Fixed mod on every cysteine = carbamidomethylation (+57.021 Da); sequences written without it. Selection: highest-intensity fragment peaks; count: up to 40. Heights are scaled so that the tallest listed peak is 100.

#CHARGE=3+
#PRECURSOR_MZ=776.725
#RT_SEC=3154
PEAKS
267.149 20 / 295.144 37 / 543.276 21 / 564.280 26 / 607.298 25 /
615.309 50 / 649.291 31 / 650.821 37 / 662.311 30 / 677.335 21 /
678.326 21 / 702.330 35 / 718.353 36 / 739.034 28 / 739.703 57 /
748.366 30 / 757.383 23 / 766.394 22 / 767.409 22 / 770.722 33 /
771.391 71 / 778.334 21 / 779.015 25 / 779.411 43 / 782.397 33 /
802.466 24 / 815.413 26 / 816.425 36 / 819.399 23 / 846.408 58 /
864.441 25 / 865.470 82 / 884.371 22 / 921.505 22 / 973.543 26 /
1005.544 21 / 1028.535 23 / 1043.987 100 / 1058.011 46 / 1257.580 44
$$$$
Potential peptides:
1) LKDQ[+0.9840]DTIGKNDAYVEVYLDK	fairly high
PTMs: deamidation on Q4; Molecular formula: C103H162N24O37; Calculated mass: 2327.1533 Da; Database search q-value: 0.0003; Measured neutral mass: 2327.153 Da
What each peak is:
ion	m/z
y18^2	1043.987
y7	865.470
b15^2	846.408
b11^2	615.309
b12^2	650.821
b6	702.330
precursor-18^3	770.722
y13-18^2	748.366
y19^3	739.034
b7	815.413
y15^2	864.441
y13^2	757.383
y8	1028.535
y6	766.394

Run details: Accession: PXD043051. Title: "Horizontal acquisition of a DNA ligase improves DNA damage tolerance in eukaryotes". Species: Adineta vaga. The sample: material: whole animal soluble protein extract. The proteins were cleaved with trypsin. What were the spectra measured on? timsTOF Pro.